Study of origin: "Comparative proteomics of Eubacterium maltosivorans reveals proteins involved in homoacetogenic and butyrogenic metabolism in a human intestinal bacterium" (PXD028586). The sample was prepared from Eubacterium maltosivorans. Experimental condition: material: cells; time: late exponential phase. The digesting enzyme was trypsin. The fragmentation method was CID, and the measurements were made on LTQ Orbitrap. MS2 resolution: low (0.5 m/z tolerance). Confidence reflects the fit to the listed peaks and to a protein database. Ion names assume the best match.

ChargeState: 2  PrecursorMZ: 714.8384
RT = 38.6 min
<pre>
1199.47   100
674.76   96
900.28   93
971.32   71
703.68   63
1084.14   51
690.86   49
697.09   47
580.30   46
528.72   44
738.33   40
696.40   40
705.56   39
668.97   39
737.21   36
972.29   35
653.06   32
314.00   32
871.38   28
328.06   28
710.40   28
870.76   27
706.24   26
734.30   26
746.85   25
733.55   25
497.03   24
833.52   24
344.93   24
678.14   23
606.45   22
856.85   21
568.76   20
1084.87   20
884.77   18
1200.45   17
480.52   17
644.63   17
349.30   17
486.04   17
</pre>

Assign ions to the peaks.
737.21,y6
900.28,y7 +Y
971.32,y8 +A
486.04,y8(2+)
1199.47,y10 +DI
344.93,b3 +TQD
328.06,b3-NH3
705.56,prec-H2O(2+)
972.29,y8 M+1
1200.45,y10 M+1

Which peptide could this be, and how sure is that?
TQDIAYMQETTK
Estimated confidence: near certain, 99%

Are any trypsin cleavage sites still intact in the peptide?
Count: 0.

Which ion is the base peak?
Ion: y10. m/z: 1199.47. Corresponds to the last 10 residues (DIAYMQETTK), charge 1+.

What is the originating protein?
Glu/Leu/Phe/Val dehydrogenase (CPZ25_019405, A0A4P9CF56), residues 120 to 131.

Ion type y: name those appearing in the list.
y6, y7, y8 and y10.